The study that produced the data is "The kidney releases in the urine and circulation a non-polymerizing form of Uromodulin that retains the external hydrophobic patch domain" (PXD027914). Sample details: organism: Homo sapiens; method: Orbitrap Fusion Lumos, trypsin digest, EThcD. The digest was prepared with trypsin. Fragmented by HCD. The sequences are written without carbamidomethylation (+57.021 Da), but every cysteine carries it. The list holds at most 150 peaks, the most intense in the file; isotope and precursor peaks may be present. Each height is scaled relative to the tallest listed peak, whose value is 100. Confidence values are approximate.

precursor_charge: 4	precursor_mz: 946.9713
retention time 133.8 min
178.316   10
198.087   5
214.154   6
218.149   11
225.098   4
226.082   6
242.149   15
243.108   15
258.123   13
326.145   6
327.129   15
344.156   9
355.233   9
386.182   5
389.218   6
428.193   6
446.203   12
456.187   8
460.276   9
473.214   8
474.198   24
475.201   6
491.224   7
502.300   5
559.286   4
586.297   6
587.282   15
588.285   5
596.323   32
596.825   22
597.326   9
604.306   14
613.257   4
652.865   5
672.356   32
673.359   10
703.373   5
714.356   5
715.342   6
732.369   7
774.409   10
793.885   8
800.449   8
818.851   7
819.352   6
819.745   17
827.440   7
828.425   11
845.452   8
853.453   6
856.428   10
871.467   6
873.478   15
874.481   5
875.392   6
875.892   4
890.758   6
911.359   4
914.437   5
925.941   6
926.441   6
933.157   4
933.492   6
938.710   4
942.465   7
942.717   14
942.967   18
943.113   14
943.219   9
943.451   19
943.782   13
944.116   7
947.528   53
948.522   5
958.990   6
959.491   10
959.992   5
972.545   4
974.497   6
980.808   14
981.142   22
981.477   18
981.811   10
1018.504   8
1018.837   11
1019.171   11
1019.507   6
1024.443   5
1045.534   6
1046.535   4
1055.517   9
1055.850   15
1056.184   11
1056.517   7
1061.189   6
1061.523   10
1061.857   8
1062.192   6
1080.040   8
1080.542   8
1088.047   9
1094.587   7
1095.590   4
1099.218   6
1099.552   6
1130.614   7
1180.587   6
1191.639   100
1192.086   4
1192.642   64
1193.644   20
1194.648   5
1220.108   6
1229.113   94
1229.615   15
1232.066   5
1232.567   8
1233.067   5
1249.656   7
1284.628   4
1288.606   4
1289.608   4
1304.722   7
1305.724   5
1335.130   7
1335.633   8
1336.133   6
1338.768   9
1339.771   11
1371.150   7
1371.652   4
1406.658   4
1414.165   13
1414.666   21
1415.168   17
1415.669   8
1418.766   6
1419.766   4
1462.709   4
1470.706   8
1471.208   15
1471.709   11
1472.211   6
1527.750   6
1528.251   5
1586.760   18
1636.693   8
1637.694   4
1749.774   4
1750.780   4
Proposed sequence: QNTFIQIISAGNDSHGANPDTNANLPFFKPDIEAK
Confidence: confident
Not ruled out: none in contention
PTMs: none
Precursor error: +1.8 ppm
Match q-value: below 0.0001
Precursor neutral mass: 3783.856 Da
Peaks accounted for:
218.149: y2 +AK
460.276: y4 +IE
672.356: y6 +PD
800.449: y7 +K
1094.587: y9 +FF
1191.639: y10 +P
596.323: y10^2
1304.722: y11 +L
652.865: y11^2
1418.766: y12 +N
958.990: y17^2
1080.040: y20^2 +GAN
1192.086: y22^2 +SH
1335.130: y25^2 +GND
1414.165: y27^2 +SA
943.113: y27^3
1470.706: y28^2 +I
980.808: y28^3
1018.504: y29^3 +I
1061.189: y30^3 +Q
243.108: b2 +QN
344.156: b3 +T
491.224: b4 +F
604.306: b5 +I
732.369: b6 +Q
845.452: b7 +I
225.098: b2-H2O
226.082: b2-NH3
326.145: b3-H2O
327.129: b3-NH3
473.214: b4-H2O
474.198: b4-NH3
586.297: b5-H2O
587.282: b5-NH3
714.356: b6-H2O
715.342: b6-NH3
827.440: b7-H2O
828.425: b7-NH3
925.941: b18-H2O^2
1232.066: b24-H2O^2
1288.606: b25-H2O^2
942.465: p-H2O^4
942.717: p-NH3^4
214.154: internal-IQ-CO
242.149: internal-IQ
355.233: internal-IQI
389.218: internal-FIQ
502.300: internal-FIQI
613.257: internal-PDTNAN
475.201: b4-NH3 iso1
588.285: b5-NH3 iso1
596.825: y10^2 iso1
597.326: y10^2 iso2
673.359: y6 iso1
926.441: b18-H2O^2 iso1
942.967: p-NH3^4 iso1
943.219: p-NH3^4 iso2
943.451: y27^3 iso1
943.782: y27^3 iso2
944.116: y27^3 iso3
959.491: y17^2 iso1
959.992: y17^2 iso2
981.142: y28^3 iso1
981.477: y28^3 iso2
981.811: y28^3 iso3
1018.837: y29^3 iso1
1019.171: y29^3 iso2
1019.507: y29^3 iso3
1061.523: y30^3 iso1
1061.857: y30^3 iso2
1062.192: y30^3 iso3
1080.542: y20^2 iso1
1095.590: y9 iso1
1192.642: y10 iso1
1193.644: y10 iso2
1194.648: y10 iso3
1232.567: b24-H2O^2 iso1
1233.067: b24-H2O^2 iso2
1305.724: y11 iso1
1335.633: y25^2 iso1
1336.133: y25^2 iso2
1414.666: y27^2 iso1
1415.168: y27^2 iso2
1415.669: y27^2 iso3
1419.766: y12 iso1
1471.208: y28^2 iso1
1471.709: y28^2 iso2
1472.211: y28^2 iso3